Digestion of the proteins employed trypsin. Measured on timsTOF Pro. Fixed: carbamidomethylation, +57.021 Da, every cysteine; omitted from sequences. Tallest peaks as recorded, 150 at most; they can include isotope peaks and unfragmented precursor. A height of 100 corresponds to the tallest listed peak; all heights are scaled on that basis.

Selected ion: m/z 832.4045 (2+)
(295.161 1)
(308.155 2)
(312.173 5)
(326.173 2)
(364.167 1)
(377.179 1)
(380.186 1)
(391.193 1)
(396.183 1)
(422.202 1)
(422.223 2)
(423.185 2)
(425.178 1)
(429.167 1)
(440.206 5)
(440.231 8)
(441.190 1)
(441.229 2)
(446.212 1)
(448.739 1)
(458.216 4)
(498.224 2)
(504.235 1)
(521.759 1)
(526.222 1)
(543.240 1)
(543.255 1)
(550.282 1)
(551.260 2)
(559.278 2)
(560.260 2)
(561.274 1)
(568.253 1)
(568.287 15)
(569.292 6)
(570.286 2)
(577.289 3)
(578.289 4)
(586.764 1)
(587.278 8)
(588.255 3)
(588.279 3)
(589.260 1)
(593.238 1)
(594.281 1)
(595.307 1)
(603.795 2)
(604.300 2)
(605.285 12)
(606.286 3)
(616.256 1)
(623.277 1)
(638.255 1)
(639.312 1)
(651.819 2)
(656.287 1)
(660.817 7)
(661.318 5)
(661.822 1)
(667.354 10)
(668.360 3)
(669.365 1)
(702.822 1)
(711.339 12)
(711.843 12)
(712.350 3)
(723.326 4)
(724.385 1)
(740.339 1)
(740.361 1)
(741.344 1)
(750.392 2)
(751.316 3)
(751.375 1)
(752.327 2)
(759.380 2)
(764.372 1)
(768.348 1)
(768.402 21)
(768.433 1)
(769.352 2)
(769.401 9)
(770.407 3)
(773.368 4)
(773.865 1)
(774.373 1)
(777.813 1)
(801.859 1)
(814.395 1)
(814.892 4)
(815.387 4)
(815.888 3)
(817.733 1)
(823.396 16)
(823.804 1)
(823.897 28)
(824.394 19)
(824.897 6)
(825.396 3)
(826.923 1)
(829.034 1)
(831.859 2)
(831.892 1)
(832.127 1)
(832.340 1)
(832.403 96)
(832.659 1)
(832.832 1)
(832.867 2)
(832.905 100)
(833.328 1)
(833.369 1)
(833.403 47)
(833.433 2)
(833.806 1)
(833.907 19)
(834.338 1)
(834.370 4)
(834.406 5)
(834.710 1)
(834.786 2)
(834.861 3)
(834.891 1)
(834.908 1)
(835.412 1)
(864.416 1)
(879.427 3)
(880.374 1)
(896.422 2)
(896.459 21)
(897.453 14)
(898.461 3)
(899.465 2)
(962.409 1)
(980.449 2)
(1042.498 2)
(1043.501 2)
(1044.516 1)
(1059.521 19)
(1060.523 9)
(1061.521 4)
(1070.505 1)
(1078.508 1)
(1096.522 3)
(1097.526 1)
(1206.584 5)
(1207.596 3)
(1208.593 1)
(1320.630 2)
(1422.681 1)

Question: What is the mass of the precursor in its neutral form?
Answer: 1662.794 Da, the result of (m/z minus 1.00728) times 2.

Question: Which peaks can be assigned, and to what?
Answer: y2 = 312.173, y3-H2O = 422.223, internal-NFY = 425.178, b4-H2O = 440.206, y3 = 440.231, b4-NH3 = 441.190, y7²⁺ = 448.739, b4 = 458.216, internal-TNFY = 526.222, y4-NH3 = 551.260, y4 = 568.287, y4 isotope = 569.292, a5 = 577.289, b5-H2O = 587.278, b5-NH3 = 588.255, b5-H2O isotope = 588.279, b5-NH3 isotope = 589.260, y9²⁺ = 603.795, y9²⁺ isotope = 604.300, b5 = 605.285, b5 isotope = 606.286, y10-H2O²⁺ = 651.819, y10²⁺ = 660.817, y10²⁺ isotope = 661.318, y10²⁺ 2nd isotope = 661.822, y5 = 667.354, y5 isotope = 668.360, y5 2nd isotope = 669.365, y11-NH3²⁺ = 702.822, y11²⁺ = 711.339, y11²⁺ isotope = 711.843, y11²⁺ 2nd isotope = 712.350, y6-H2O = 750.392, b6-NH3 = 751.316, y6-NH3 = 751.375, y12-NH3²⁺ = 759.380, b6 = 768.348, y6 = 768.402, y6 isotope = 769.401, y6 2nd isotope = 770.407, precursor-H2O²⁺ = 823.396, precursor-NH3²⁺ = 823.897, precursor-NH3²⁺ isotope = 824.394, precursor-NH3²⁺ 2nd isotope = 824.897, precursor-NH3²⁺ 3rd isotope = 825.396, precursor²⁺ = 832.403, y7-NH3 = 879.427, y7 = 896.459, y8-NH3 = 1042.498, y8-NH3 isotope = 1043.501, y8 = 1059.521, y8 isotope = 1060.523, y8 2nd isotope = 1061.521, b9-H2O = 1078.508, b9 = 1096.522, b9 isotope = 1097.526, y9 = 1206.584, y9 isotope = 1207.596, y9 2nd isotope = 1208.593, y10 = 1320.630

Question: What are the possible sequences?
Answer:
1) ELTNFYQTVQQHR, probability 0.99

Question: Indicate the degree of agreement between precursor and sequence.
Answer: Since the calculated m/z is 832.4130, the error works out to -10.2 ppm.

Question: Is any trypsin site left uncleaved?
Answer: None.